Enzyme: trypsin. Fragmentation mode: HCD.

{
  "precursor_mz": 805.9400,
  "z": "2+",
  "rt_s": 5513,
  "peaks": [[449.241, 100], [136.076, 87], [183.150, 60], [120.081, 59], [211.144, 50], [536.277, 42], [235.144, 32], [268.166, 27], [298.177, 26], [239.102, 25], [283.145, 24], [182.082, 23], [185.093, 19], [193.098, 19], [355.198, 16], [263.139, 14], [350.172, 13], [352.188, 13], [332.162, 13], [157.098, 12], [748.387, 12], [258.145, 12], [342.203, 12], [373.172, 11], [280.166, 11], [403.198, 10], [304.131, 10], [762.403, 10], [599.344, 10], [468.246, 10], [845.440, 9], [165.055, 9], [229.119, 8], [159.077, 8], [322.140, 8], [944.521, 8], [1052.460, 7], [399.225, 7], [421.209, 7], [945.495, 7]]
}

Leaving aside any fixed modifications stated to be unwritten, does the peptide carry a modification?
No modifications to list.

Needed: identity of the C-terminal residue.
Tyrosine, written Y.

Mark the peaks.
182.082: y(1), 239.102: y(2), 352.188: y(3), 449.241: y(4), 536.277: y(5), 263.139: b(2), 350.172: b(3), 421.209: b(4), 748.387: b(7), 332.162: b(3)-H2O, 403.198: b(4)-H2O, 235.144: a(2), 157.098: internal SP-CO, 159.077: internal SA, 183.150: internal PL-CO, 185.093: internal SP, 211.144: internal PL, 229.119: internal DL, 258.145: internal SAV, 268.166: internal PLG, 280.166: internal LSP-H2O, 298.177: internal LSP, 304.131: internal YSA-H2O, 322.140: internal YSA, 342.203: internal DLL, 355.198: internal SPLG, 373.172: internal SAVD, 399.225: internal AVDL, 136.076: imm(Y)

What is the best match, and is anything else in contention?
VYSAVDLLTLSPLGY, very high, 99%

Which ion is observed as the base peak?
m/z 449.241 = y(4); the last 4 residues (PLGY), charge 1+.